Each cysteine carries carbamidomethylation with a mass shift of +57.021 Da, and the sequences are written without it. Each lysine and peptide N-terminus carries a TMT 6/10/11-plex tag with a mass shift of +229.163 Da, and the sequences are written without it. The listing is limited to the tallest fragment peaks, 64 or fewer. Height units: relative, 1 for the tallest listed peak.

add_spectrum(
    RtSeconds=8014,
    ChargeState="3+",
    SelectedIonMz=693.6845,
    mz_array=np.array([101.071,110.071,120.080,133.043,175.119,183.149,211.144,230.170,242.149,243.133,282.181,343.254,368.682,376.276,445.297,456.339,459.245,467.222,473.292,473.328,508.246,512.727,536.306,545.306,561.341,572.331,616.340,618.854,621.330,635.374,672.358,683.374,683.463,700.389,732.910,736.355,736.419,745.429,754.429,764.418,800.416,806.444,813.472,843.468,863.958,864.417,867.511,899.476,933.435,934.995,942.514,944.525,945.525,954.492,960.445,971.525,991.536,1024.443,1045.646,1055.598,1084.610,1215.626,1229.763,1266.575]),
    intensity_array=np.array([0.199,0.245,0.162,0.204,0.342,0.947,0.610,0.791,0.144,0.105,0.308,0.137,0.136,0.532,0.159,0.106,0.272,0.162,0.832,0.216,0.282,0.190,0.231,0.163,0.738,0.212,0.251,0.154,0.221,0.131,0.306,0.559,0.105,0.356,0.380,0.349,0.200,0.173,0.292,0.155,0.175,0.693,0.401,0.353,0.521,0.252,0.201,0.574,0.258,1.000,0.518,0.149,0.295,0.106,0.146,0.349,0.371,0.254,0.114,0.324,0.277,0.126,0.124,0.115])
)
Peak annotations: y1 (175.12), y3 (459.25), y4 (572.33), y5 (700.39), y6 (813.47), y7 (942.51), y8 (1055.60), y9 (1215.63), b2 (508.25), b3 (621.33), b4 (736.36), b5 (864.42), b6 (1024.44), b8 (1266.58), b4-CH4SO (672.36), b5-CH4SO (800.42), b6-CH4SO (960.45), imm(Q) (101.07), imm(H) (110.07), imm(F) (120.08), imm(C(cam)) (133.04), whole tag (230.17)
Putative peptide: M[Oxidation]MLDQCLELQLFHR
How sure: uncertain
Runners-up: MM[Oxidation]LDQCLELQLFHR - uncertain
Protein match: Spectrin alpha, non-erythrocytic 1 (SPTAN1, A0ABI8AFI9)
Position in protein: 1439-1452
Taxon: Felis catus
Precursor neutral mass: 2078.032 Da

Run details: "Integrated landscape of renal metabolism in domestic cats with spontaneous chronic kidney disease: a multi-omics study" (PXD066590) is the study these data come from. Origin (species): Felis catus. Conditions of this sample: material: kidney medulla. Cleavage enzyme: trypsin. Instrument = Orbitrap Fusion Lumos.